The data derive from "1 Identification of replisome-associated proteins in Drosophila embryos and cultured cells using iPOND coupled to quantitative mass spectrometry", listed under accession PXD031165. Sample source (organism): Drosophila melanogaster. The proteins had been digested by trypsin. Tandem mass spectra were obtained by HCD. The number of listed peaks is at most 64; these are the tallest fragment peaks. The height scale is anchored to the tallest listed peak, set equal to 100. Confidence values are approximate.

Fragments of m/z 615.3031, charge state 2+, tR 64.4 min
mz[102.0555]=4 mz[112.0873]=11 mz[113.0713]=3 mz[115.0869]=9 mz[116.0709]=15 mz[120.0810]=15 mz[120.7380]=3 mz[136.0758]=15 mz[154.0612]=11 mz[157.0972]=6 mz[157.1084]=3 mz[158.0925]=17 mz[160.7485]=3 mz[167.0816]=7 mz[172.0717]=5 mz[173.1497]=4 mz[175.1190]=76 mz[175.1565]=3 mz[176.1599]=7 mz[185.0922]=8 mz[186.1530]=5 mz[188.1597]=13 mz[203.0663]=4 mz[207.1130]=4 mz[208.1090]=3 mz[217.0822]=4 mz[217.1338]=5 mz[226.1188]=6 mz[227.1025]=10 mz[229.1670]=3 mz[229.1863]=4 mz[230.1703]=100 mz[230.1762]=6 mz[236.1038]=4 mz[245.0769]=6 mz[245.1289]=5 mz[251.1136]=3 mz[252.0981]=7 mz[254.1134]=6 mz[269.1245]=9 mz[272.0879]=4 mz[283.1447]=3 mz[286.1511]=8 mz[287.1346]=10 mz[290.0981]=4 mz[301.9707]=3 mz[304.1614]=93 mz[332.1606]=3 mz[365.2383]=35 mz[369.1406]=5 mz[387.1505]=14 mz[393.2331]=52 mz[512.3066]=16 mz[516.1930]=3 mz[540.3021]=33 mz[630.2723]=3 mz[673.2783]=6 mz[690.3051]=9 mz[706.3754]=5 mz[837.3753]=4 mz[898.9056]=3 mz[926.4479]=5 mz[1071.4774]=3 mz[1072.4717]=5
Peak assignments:
  175.1190 y1 +R
  304.1614 y2 +E
  690.3051 y6
  837.3753 y7 +F
  393.2331 b1 +(+229.16)-Y
  540.3021 b2 +F
  926.4479 b6
  157.1084 y1-H2O
  158.0925 y1-NH3
  286.1511 y2-H2O
  287.1346 y2-NH3
  673.2783 y6-NH3
  706.3754 b4-H2O
  365.2383 a1
  512.3066 a2
  157.0972 int(PS-CO)
  167.0816 int(PS-H2O)
  185.0922 int(PS)
  203.0663 int(SD)
  217.0822 int(DE-CO)
  217.1338 int(FP-CO)
  245.0769 int(DE)
  245.1289 int(FP)
  272.0879 int(SSD-H2O)
  290.0981 int(SSD)
  332.1606 int(FPS)
  387.1505 int(PSSD)
  516.1930 int(PSSDE)
  102.0555 E immonium
  112.0873 R-NH3 immonium
  120.0810 F immonium
  136.0758 Y immonium
  230.1703 tag ion
Candidate: (+229.16)-YFPSSDER
Conf.: very strong, 99%
Other possibilities: none close
Elemental formula: C52[13C]4H81N12[15N]O18
Precursor error: -0.9 ppm
Matched intensity: 78%
Protein's organism: Drosophila melanogaster
Precursor neutral mass: 1228.592 Da